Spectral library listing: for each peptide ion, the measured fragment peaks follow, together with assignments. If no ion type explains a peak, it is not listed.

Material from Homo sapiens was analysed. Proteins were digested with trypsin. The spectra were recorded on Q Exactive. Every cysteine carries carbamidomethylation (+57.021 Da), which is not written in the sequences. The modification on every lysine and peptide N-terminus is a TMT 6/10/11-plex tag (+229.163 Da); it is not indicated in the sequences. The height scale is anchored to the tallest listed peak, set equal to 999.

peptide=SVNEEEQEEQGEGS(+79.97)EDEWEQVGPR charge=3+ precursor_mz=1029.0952
175.118	536	y1
230.170	644	whole tag
255.145	228	y2-17
272.171	314	y2
317.202	285	b1
329.193	999	y3
416.270	228	b2
428.261	225	y4
530.313	414	b3
556.320	404	y5
631.360	310	a4
659.353	564	b4
685.362	259	y6
760.404	342	a5
788.395	865	b5
871.439	362	y7
917.440	643	b6
1000.484	265	y8
1045.497	323	b7
1174.540	269	b8
1370.598	244	y12-98
Certainty: 99%